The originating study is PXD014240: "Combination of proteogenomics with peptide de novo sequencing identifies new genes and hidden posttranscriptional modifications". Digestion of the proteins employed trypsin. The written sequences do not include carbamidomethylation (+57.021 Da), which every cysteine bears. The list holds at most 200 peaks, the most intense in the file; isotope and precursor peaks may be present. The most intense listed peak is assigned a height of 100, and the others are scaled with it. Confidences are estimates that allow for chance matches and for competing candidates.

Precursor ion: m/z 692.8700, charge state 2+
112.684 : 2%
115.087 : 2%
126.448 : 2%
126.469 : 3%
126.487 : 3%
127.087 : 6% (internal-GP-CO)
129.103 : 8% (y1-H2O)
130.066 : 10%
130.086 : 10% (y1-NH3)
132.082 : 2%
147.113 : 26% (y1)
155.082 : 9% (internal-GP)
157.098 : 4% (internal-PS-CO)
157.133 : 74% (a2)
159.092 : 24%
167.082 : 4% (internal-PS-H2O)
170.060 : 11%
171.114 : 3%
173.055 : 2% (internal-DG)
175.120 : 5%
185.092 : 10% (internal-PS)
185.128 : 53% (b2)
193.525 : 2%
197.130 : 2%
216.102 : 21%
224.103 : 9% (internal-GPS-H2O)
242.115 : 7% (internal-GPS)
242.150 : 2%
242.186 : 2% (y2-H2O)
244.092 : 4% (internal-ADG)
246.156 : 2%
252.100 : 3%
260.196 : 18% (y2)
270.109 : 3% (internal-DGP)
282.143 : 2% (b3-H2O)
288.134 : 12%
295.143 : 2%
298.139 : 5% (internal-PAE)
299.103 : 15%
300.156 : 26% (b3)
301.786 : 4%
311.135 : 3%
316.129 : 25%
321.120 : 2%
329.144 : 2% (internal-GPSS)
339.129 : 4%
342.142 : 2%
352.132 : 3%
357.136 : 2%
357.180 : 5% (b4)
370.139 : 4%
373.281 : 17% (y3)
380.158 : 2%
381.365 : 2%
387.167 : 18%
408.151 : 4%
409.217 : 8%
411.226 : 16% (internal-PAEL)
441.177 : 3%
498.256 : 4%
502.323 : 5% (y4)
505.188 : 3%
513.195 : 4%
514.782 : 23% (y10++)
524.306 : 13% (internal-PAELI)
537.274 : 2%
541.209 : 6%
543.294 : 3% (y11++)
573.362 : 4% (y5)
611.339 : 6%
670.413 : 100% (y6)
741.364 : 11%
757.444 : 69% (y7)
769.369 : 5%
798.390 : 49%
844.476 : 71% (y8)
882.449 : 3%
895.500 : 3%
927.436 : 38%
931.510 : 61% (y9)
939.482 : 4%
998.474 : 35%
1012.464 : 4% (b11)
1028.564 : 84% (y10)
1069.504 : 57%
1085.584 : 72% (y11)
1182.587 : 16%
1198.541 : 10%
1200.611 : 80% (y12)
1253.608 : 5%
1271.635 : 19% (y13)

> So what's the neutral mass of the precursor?
Take the m/z, subtract 1.00728, multiply what remains by 2, and you get 1383.725 Da.

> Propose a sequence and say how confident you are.
IADGPSSSPAELIK [very high, 99%]

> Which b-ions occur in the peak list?
b2, b3, b4 and b11.